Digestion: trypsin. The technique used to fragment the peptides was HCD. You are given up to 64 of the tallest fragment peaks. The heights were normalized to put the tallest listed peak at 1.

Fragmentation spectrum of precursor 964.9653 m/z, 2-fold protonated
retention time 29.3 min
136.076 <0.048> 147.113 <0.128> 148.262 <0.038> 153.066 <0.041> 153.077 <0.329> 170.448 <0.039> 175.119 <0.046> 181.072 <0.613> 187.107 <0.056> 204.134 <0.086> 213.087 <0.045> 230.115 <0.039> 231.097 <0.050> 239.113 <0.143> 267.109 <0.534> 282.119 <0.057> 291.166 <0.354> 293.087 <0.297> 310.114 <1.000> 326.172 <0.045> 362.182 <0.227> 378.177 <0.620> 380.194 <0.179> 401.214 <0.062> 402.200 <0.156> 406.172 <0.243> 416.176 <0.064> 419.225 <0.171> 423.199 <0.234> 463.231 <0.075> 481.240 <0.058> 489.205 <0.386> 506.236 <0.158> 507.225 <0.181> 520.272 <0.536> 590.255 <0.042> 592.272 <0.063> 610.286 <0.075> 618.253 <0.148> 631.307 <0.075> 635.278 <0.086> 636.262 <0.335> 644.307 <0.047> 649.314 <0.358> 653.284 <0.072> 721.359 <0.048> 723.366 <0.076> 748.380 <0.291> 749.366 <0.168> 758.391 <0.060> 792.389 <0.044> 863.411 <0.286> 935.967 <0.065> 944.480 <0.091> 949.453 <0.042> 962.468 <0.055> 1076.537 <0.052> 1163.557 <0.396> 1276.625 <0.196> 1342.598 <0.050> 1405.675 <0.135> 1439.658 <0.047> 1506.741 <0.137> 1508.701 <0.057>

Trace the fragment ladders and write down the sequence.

Precursor: m/z 964.9653; charge: 2+; neutral mass: 1927.916 Da.

y ladder as read from the C-terminus, with water plus a proton (19.018) as the base:
y1 147.113: +128.095 = K
y2 204.134: +57.021 = G
y3 291.166: +87.032 = S
y4 419.225: +128.059 = Q
y5 520.272: +101.047 = T
y6 649.314: +129.042 = E
y7 748.380: +99.066 = V
y8 863.411: +115.031 = D
y9 962.468: +99.057 = V
y11 1163.557: +201.089 = a gap, perhaps N + S
y12 1276.625: +113.068 = L/I
y13 1405.675: +129.050 = E
y14 1506.741: +101.066 = T
From the last y ion up to MH+: 422.18 = an unassigned stretch

b ions in order from the N-terminus, measured from a proton (1.007):
b1 181.072: +180.065 = H with the terminal +43.01
b2 310.114: +129.042 = E
b3 423.199: +113.085 = L/I
b5 653.284: +230.085 = a gap, perhaps E + T

Putting the steps together: [Carbamyl]-HELTEL(201.089 Da)VDVETQSGK. This is not a full sequence. L stands for leucine or isoleucine, which have the same mass.

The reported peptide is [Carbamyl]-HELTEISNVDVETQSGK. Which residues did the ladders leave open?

201.089 Da is SN, whose residues add up to 201.075.
Peptide mass: 1927.912 Da (calculated).

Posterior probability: 99%
Explained peaks:
  147.113 y1
  153.077 a1
  181.072 b1
  187.107 y2-NH3
  204.134 y2
  213.087 internal TE-H2O
  230.115 internal TQ
  231.097 internal TE
  282.119 a2
  291.166 y3
  310.114 b2
  401.214 y4-H2O
  402.200 y4-NH3
  416.176 internal SNVD
  419.225 y4
  423.199 b3
  506.236 b4-H2O
  520.272 y5
  631.307 y6-H2O
  635.278 b5-H2O
  649.314 y6
  653.284 b5
  748.380 y7
  863.411 y8
  944.480 y9-H2O
  962.468 y9
  1163.557 y11
  1276.625 y12
  1405.675 y13
  1506.741 y14